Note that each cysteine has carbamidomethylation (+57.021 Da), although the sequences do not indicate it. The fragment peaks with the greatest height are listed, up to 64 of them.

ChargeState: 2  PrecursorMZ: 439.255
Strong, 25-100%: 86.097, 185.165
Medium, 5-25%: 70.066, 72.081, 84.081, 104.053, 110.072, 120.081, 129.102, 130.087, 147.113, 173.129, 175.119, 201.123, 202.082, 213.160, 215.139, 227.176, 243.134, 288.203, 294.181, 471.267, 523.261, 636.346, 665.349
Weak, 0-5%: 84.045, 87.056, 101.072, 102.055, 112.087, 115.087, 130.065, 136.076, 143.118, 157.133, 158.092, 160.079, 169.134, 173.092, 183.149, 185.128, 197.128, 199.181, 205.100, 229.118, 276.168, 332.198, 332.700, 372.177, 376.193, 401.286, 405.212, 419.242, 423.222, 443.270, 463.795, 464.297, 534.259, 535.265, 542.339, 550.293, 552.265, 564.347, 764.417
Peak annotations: 72.081 (imm(V)) | 84.045 (imm(E-H2O)) | 84.081 (imm(K-NH3)) | 86.097 (imm(L/I)) | 102.055 (imm(E)) | 120.081 (imm(F)) | 129.102 (y1-H2O+) | 130.087 (y1-NH3+) | 147.113 (y1+) | 185.165 (a2+) | 213.160 (b2+) | 215.139 (IE-CO internal) | 243.134 (IE internal) | 276.168 (y2-H2O+) | 294.181 (y2+) | 372.177 (IEE internal) | 405.212 (y3-H2O+) | 423.222 (y3+) | 534.259 (y4-H2O+) | 552.265 (y4+) | 665.349 (y5+) | 764.417 (y6+)
Hits:
- IVIEEFK, probability 99%
Modifications: none
Intensity explained: 59%
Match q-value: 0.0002
Organism: Frankia alni
Order not fixed by the main ion series: none

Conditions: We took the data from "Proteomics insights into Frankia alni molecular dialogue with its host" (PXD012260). Origin (species): Frankia alni ACN14a. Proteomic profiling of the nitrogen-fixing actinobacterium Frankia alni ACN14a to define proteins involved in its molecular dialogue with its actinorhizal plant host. Conditions of this sample: strain: ACN14a. The protein sample was treated with trypsin for digestion. The instrument used was Q Exactive.